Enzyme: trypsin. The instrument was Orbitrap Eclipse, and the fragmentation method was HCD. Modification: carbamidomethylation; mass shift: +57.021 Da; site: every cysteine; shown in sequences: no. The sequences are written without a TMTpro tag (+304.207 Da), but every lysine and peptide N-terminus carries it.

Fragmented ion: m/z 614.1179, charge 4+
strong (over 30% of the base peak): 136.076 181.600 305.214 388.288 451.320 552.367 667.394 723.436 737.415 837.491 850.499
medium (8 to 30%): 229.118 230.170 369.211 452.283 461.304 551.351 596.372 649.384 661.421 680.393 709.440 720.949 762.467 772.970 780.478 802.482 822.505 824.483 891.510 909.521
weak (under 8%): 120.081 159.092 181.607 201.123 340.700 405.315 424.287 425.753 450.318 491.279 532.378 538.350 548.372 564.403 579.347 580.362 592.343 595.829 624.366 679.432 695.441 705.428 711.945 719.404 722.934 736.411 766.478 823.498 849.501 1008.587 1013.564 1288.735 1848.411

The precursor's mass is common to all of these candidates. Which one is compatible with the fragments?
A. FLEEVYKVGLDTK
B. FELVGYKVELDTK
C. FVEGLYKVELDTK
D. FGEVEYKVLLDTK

Answer: C
A count of matched b and y ions gives 7 for A, 14 for B, 17 for C and 7 for D.

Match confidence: confident
Peak assignments: y1+ at 451.320, y2+ at 552.367, y3+ at 667.394, y4+ at 780.478, y5+ at 909.521, y6+ at 1008.587, y7++ at 720.949, y8++ at 802.482, b1+ at 452.283, b2+ at 551.351, b3+ at 680.393, b4+ at 737.415, b5+ at 850.499, b6+ at 1013.564, b7++ at 723.436, b8++ at 772.970, b9++ at 837.491, y3-H2O+ at 649.384, y4-H2O+ at 762.467, y5-H2O+ at 891.510, y7-H2O++ at 711.945, b4-H2O+ at 719.404, a1+ at 424.287, a5+ at 822.505, internal VE-CO at 201.123, internal VE at 229.118, internal KV at 532.378, internal YK at 596.372, internal KVE at 661.421, internal YKV at 695.441, internal GLYK at 766.478, internal YKVE at 824.483, Imm-F at 120.081, Imm-Y at 136.076, whole tag at 305.214